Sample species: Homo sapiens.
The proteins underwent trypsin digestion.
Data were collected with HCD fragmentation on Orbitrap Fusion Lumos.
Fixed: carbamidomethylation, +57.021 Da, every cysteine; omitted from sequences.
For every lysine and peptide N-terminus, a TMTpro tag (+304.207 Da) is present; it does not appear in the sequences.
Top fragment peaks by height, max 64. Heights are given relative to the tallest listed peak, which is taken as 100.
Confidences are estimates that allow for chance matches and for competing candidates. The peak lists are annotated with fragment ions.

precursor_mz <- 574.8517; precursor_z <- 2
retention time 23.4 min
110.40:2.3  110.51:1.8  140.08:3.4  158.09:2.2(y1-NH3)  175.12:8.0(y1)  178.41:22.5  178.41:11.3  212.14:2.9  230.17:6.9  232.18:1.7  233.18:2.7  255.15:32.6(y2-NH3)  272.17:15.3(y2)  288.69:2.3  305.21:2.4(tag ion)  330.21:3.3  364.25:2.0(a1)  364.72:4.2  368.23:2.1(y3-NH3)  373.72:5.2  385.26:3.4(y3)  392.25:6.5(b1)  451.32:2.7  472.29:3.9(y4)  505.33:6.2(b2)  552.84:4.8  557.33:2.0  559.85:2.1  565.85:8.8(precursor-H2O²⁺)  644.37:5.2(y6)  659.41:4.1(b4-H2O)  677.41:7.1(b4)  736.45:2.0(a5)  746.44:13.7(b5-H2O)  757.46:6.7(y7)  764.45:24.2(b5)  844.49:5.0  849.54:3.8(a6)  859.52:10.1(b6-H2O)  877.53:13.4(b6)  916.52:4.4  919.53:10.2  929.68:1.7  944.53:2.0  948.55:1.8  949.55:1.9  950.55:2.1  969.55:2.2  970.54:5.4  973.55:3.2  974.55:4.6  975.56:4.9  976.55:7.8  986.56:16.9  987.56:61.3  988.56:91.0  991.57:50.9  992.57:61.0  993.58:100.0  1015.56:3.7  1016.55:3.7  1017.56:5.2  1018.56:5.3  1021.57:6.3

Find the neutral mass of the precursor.
1147.689 Da; that is (m/z − 1.00728) times 2.

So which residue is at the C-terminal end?
Arginine, R.

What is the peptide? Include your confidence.
SLATSLPR 99%

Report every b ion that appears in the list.
b1, b2, b4, b5 and b6.

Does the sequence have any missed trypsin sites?
Zero missed sites.

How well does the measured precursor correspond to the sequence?
The m/z calculates to 574.8516, so the error is +0.2 ppm.